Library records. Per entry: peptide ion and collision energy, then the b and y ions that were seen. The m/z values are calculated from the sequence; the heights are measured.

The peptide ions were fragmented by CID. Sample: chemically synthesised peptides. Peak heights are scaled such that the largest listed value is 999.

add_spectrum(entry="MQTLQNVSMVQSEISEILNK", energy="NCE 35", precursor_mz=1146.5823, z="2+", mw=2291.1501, mz_values=np.array([361.15, 374.24, 474.24, 487.32, 580.81, 602.30, 616.37, 630.35, 703.40, 716.34, 739.38, 815.41, 816.48, 902.44, 945.53, 966.51, 1032.56, 1033.48, 1081.06, 1132.55, 1160.62, 1259.68, 1260.61, 1347.64, 1390.72, 1476.68, 1477.76, 1576.83, 1589.77, 1676.80, 1690.87, 1805.84, 1818.93, 1918.92, 1932.01]), intensity_values=np.array([20, 131, 39, 109, 25, 58, 76, 52, 298, 41, 56, 222, 261, 68, 144, 94, 410, 371, 68, 217, 279, 370, 412, 35, 230, 19, 999, 178, 81, 45, 203, 56, 87, 96, 53]), annotation=["b3", "y3", "b4", "y4", "y10²⁺", "b5", "y5", "y11²⁺", "y6", "b6", "y13²⁺", "b7", "y7", "b8", "y8", "y17²⁺", "y9", "b9", "y19²⁺", "b10", "y10", "y11", "b11", "b12", "y12", "b13", "y13", "y14", "b14", "b15", "y15", "b16", "y16", "b17", "y17"])

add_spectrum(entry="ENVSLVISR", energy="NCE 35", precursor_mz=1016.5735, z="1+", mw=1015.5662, mz_values=np.array([343.16, 375.24, 430.19, 474.30, 543.28, 587.39, 642.35, 674.42, 755.43, 773.49, 842.46, 887.53]), intensity_values=np.array([29, 31, 28, 52, 70, 90, 184, 84, 83, 99, 26, 999]), annotation=["b3", "y3", "b4", "y4", "b5", "y5", "b6", "y6", "b7", "y7", "b8", "y8"])

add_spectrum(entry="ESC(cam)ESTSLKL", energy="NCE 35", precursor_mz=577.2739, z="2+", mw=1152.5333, mz_values=np.array([217.08, 260.20, 281.18, 324.70, 373.28, 377.11, 389.22, 460.31, 469.24, 506.16, 511.73, 512.75, 561.36, 593.19, 648.39, 694.23, 777.44, 781.27, 894.35, 937.47, 1022.45, 1024.50]), intensity_values=np.array([46, 999, 1, 1, 181, 90, 24, 623, 235, 60, 272, 57, 365, 39, 740, 84, 336, 30, 423, 202, 93, 8]), annotation=["b2", "y2", "y5²⁺", "y6²⁺", "y3", "b3", "y7²⁺", "y4", "y8²⁺", "b4", "b9²⁺", "y9²⁺", "y5", "b5", "y6", "b6", "y7", "b7", "b8", "y8", "b9", "y9"])

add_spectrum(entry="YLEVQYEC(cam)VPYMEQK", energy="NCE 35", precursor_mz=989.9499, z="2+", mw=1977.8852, mz_values=np.array([275.17, 277.15, 404.21, 406.20, 447.72, 505.27, 527.74, 535.25, 592.26, 633.32, 673.79, 698.32, 737.82, 787.35, 795.37, 796.39, 851.88, 894.44, 908.42, 925.43, 1054.47, 1085.46, 1183.51, 1184.53, 1281.58, 1346.58, 1444.65, 1474.63, 1573.70, 1575.69, 1702.75, 1704.73, 1815.83, 1832.79]), intensity_values=np.array([1, 3, 34, 65, 1, 47, 1, 49, 2, 51, 14, 29, 10, 12, 999, 486, 13, 109, 33, 65, 181, 60, 229, 486, 12, 301, 26, 143, 58, 67, 14, 27, 1, 13]), annotation=["y2", "b2", "y3", "b3", "y7²⁺", "b4", "y8²⁺", "y4", "y9²⁺", "b5", "y10²⁺", "y5", "y11²⁺", "y12²⁺", "y6", "b6", "y13²⁺", "y7", "y14²⁺", "b7", "y8", "b8", "y9", "b9", "b10", "y10", "b11", "y11", "y12", "b12", "y13", "b13", "y14", "b14"])

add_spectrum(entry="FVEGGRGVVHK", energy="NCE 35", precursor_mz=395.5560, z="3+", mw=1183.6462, mz_values=np.array([147.11, 192.12, 247.14, 270.17, 284.17, 323.67, 348.22, 352.18, 376.19, 401.71, 405.24, 433.21, 451.25, 469.76, 482.31, 490.23, 519.30, 519.78, 539.33, 646.33, 695.43, 703.35, 802.42, 809.47, 901.49]), intensity_values=np.array([5, 1, 188, 1, 2, 2, 2, 1, 23, 3, 96, 1, 1, 999, 1, 1, 81, 49, 1, 1, 1, 1, 1, 1, 2]), annotation=["y1", "y3²⁺", "b2", "y5²⁺", "y2", "b6²⁺", "y6²⁺", "b7²⁺", "b3", "b8²⁺", "y8²⁺", "b4", "b9²⁺", "y9²⁺", "y4", "b5", "y10²⁺", "b10²⁺", "y5", "b6", "y6", "b7", "b8", "y8", "b9"])

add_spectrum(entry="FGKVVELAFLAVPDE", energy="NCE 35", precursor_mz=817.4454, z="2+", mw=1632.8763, mz_values=np.array([263.09, 333.19, 360.14, 387.23, 432.26, 459.21, 496.28, 530.25, 531.33, 552.83, 588.34, 637.88, 643.33, 660.37, 686.41, 715.40, 743.91, 743.92, 773.46, 790.40, 844.49, 861.44, 974.52, 991.56, 1103.56, 1104.65, 1175.68, 1202.63, 1274.75, 1301.70, 1371.80, 1486.82, 1486.83]), intensity_values=np.array([26, 5, 582, 1, 10, 120, 2, 19, 36, 8, 21, 13, 50, 35, 1, 3, 12, 12, 99, 94, 124, 31, 19, 104, 19, 127, 215, 3, 999, 1, 1, 1, 1]), annotation=["y2", "b3", "y3", "b7²⁺", "b4", "y4", "b9²⁺", "y5", "b5", "b10²⁺", "b11²⁺", "b12²⁺", "y6", "b6", "b13²⁺", "y13²⁺", "y14²⁺", "b14²⁺", "b7", "y7", "b8", "y8", "y9", "b9", "y10", "b10", "b11", "y11", "b12", "y12", "b13", "y14", "b14"])

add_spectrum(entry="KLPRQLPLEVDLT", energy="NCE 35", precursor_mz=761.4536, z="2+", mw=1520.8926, mz_values=np.array([233.15, 242.19, 339.24, 348.18, 368.75, 447.24, 473.81, 495.34, 538.33, 576.29, 587.87, 592.34, 623.40, 640.86, 645.38, 689.37, 697.41, 701.92, 736.48, 786.42, 833.54, 899.51, 946.62, 1027.57, 1075.66, 1174.73, 1183.67, 1280.72, 1289.76, 1393.80, 1402.84]), intensity_values=np.array([4, 9, 3, 2, 1, 8, 12, 44, 110, 8, 232, 4, 28, 72, 999, 10, 38, 937, 253, 113, 10, 13, 62, 4, 85, 37, 2, 109, 24, 23, 1]), annotation=["y2", "b2", "b3", "y3", "b6²⁺", "y4", "b8²⁺", "b4", "b9²⁺", "y5", "b10²⁺", "y10²⁺", "b5", "y11²⁺", "b11²⁺", "y6", "y12²⁺", "b12²⁺", "b6", "y7", "b7", "y8", "b8", "y9", "b9", "b10", "y10", "y11", "b11", "y12", "b12"])

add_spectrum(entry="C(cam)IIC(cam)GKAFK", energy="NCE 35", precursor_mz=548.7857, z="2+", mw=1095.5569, mz_values=np.array([247.16, 274.12, 294.18, 355.69, 365.22, 387.21, 402.20, 412.23, 468.77, 475.73, 493.31, 547.24, 604.26, 710.37, 732.35, 803.39, 823.45, 936.53, 950.46]), intensity_values=np.array([56, 282, 78, 18, 113, 124, 35, 80, 68, 29, 81, 1, 27, 484, 52, 80, 999, 14, 193]), annotation=["y4²⁺", "b2", "y2", "y6²⁺", "y3", "b3", "b7²⁺", "y7²⁺", "y8²⁺", "b8²⁺", "y4", "b4", "b5", "y6", "b6", "b7", "y7", "y8", "b8"])

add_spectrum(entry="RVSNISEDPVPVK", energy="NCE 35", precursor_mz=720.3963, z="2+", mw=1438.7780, mz_values=np.array([246.18, 256.18, 329.19, 343.21, 343.23, 392.22, 435.73, 442.30, 451.22, 457.25, 492.27, 499.75, 539.36, 549.28, 549.30, 570.34, 597.81, 642.35, 647.34, 654.38, 657.37, 783.42, 786.41, 870.46, 901.44, 983.54, 998.49, 1097.56, 1097.58, 1184.62, 1194.61, 1283.68, 1293.68]), intensity_values=np.array([7, 4, 1, 271, 271, 1, 1, 6, 5, 4, 3, 17, 608, 6, 6, 10, 10, 2, 4, 23, 8, 3, 39, 4, 999, 1, 5, 308, 308, 2, 1, 3, 30]), annotation=["y2", "b2", "b6²⁺", "b3", "y3", "y7²⁺", "y8²⁺", "y4", "b8²⁺", "b4", "y9²⁺", "b9²⁺", "y5", "b10²⁺", "y10²⁺", "b5", "b11²⁺", "y12²⁺", "b12²⁺", "y6", "b6", "y7", "b7", "y8", "b8", "y9", "b9", "b10", "y10", "y11", "b11", "y12", "b12"])

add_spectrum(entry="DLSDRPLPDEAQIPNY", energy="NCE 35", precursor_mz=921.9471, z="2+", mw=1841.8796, mz_values=np.array([296.12, 316.15, 393.18, 431.18, 505.25, 506.26, 587.28, 605.29, 634.32, 669.32, 684.33, 705.36, 706.86, 725.86, 764.38, 774.39, 797.42, 807.89, 831.41, 834.40, 864.43, 894.47, 949.43, 1009.49, 1046.48, 1138.54, 1159.56, 1209.57, 1256.62, 1337.63, 1412.72, 1450.72, 1527.74, 1547.77, 1614.78, 1661.81]), intensity_values=np.array([12, 1, 565, 3, 1, 64, 32, 1, 10, 30, 2, 22, 8, 88, 9, 37, 130, 42, 53, 9, 12, 39, 1, 19, 91, 37, 1, 35, 27, 81, 3, 999, 1, 1, 1, 1]), annotation=["y2", "b3", "y3", "b4", "b9²⁺", "y4", "b5", "b11²⁺", "y5", "b12²⁺", "b6", "y6", "y12²⁺", "b13²⁺", "y13²⁺", "b14²⁺", "b7", "y14²⁺", "b15²⁺", "y7", "y15²⁺", "b8", "y8", "b9", "y9", "b10", "y10", "b11", "y11", "b12", "y12", "b13", "y13", "b14", "y14", "b15"])